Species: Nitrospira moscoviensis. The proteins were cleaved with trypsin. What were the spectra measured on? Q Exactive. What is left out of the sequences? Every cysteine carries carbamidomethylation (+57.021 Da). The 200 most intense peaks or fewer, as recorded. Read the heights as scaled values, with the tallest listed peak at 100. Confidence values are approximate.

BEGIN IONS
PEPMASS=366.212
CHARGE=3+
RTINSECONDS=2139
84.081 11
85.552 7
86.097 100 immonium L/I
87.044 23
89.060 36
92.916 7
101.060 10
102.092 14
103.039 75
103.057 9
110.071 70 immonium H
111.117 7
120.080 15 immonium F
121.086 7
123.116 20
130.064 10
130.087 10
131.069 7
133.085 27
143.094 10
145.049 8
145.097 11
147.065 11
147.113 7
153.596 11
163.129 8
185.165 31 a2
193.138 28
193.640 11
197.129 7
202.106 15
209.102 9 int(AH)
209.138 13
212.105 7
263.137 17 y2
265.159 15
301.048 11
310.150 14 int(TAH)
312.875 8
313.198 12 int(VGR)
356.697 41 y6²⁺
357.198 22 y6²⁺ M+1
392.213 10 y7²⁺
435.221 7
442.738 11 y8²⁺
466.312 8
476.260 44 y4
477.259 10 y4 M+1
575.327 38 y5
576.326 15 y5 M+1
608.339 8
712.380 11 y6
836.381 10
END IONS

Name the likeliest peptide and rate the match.
VITAHVGRPF
Reliability: 99%

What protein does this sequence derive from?
Proteinase inhibitor I42 chagasin domain-containing protein (NITMOv2_4487, A0A0K2GIU6), residues 19 to 28.

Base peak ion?
m/z 86.097, ion immonium L/I, the immonium ion of leucine or isoleucine.